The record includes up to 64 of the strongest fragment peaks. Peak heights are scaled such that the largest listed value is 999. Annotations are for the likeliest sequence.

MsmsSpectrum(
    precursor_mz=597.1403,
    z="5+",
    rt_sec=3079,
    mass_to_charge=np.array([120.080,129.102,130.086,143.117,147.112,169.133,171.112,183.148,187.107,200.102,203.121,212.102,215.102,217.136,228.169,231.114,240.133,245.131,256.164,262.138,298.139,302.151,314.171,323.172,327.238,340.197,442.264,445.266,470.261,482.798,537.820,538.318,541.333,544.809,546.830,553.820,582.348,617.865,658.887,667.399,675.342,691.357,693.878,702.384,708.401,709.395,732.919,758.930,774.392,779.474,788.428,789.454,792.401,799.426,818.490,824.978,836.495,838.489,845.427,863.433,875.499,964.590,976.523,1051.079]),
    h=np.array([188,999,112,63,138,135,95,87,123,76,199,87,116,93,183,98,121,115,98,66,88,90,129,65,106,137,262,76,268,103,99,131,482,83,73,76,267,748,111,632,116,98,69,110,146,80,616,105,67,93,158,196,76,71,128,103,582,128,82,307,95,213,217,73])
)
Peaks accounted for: 120.080 [immonium F], 129.102 [y1-H2O], 130.086 [y1-NH3], 143.117 [internal VA-CO], 147.112 [y1], 171.112 [internal VA], 187.107 [internal VD-CO], 200.102 [internal AQ], 203.121 [internal MV-CO], 212.102 [internal PN], 215.102 [internal VD], 217.136 [internal LM-CO], 228.169 [b2], 231.114 [internal MV], 245.131 [internal LM], 302.151 [internal MVA], 314.171 [internal VDV], 327.238 [b3], 340.197 [internal PNK], 442.264 [b4], 445.266 [y12³⁺], 482.798 [y8²⁺], 537.820 [y9-H2O²⁺], 538.318 [y9-NH3²⁺], 541.333 [b5], 546.830 [y9²⁺], 582.348 [y10²⁺], 617.865 [y11²⁺], 658.887 [y12-NH3²⁺], 667.399 [y12²⁺], 691.357 [internal PNKFGF], 693.878 [b13-NH3²⁺], 702.384 [b13²⁺], 732.919 [y13²⁺], 758.930 [b14²⁺], 779.474 [y6], 789.454 [y14²⁺], 818.490 [y7-H2O], 824.978 [y15²⁺], 836.495 [y7], 875.499 [y16²⁺], 964.590 [y8], 1051.079 [y19²⁺]
Candidate: VKVDVPNKFGFTALMVAAQKGYTRLVK selected as M+1 (90%)
Mods: none
Molecular formula: C138H226N36O35S
Explained intensity: 77%
Bond coverage: 17 of 26
From protein: Fibronectin type 3 and ankyrin repeat domains protein 1 (FANK1, Q8TC84)
Observed mass: 2980.665 Da (M+1 peak)

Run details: Sample from Homo sapiens. The digest was prepared with trypsin. Tandem mass spectra were obtained by HCD.